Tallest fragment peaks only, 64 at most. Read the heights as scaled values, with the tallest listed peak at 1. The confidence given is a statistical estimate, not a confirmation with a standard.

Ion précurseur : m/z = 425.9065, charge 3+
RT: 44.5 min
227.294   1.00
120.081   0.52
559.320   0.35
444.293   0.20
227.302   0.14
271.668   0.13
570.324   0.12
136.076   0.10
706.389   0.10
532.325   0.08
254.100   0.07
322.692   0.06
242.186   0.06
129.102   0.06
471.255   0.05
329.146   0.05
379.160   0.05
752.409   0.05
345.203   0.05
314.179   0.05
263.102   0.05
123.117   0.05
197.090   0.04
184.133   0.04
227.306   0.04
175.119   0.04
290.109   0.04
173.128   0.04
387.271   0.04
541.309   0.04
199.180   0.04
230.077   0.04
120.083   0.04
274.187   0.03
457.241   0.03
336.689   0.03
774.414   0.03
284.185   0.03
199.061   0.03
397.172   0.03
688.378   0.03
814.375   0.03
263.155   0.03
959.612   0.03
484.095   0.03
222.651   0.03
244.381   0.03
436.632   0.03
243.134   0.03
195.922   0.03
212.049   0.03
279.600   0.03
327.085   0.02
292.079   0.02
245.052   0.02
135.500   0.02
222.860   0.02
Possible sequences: {"LKDNVFDGLVR": "very high"}
Mods: none | Formula: C57H94N16O17 | Monoisotopic mass: 1274.6983 Da | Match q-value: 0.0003 | Organism: Homo sapiens | Precursor neutral mass: 1274.698 Da | Specificity: one end was not made by the enzyme | Residues the ladder does not order: L1-K2, D3-N4
Explained peaks: y1 (175.119), y2 (274.187), y3 (387.271), y4 (444.293), y4++ (222.651), y5 (559.320), y6 (706.389), b2 (242.186), b4 (471.255), b5 (570.324), y5-H2O (541.309), y6-H2O (688.378), internal DNV (329.146), internal KDNV (457.241), imm F (120.081)

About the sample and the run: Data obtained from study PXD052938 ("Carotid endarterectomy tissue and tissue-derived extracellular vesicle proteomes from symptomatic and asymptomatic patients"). The sample was sourced from Homo sapiens. Protease used: trypsin. The instrument was Orbitrap Exploris 480, and the fragmentation method was HCD.